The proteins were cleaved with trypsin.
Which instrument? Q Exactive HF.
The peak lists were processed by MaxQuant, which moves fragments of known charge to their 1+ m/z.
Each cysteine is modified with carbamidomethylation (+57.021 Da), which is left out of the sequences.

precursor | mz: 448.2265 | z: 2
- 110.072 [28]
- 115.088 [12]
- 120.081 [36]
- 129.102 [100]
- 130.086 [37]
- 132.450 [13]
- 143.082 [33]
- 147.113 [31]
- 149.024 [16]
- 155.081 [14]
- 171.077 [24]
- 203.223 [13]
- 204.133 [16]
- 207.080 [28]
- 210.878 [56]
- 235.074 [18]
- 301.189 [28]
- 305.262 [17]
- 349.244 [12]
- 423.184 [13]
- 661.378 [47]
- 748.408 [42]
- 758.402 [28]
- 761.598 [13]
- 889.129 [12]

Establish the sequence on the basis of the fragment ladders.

Precursor at m/z 448.2265 and 2+, hence neutral mass 894.438 Da.

The y-ion series, read from the C-terminus, with a start of 19.018 (water plus a proton):
y1 147.113: +128.095 = K
y2 204.133: +57.020 = G
y3 301.189: +97.056 = P
y 661.378: +360.189 = residues left unassigned
y 748.408: +87.030 = S
From the end of the y ladder to the whole peptide (MH+): 147.04 = M(+15.99)

These steps get as far as M[Oxidation]S<gap 360.189>PGK, leaving the gaps open.

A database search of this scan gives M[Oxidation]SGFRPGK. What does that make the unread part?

Gap 360.189 -> GFR (360.191)
The whole peptide comes to 894.438 Da, against 894.438 measured.

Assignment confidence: near certain, 99%
Identified fragments:
y1	147.113
y2	204.133
y3	301.189
y6	661.378
y7	748.408
b2	235.074
y1-H2O	129.102
y1-NH3	130.086
b2-CH4SO	171.077
a2	207.080
internal PG	155.081
imm F	120.081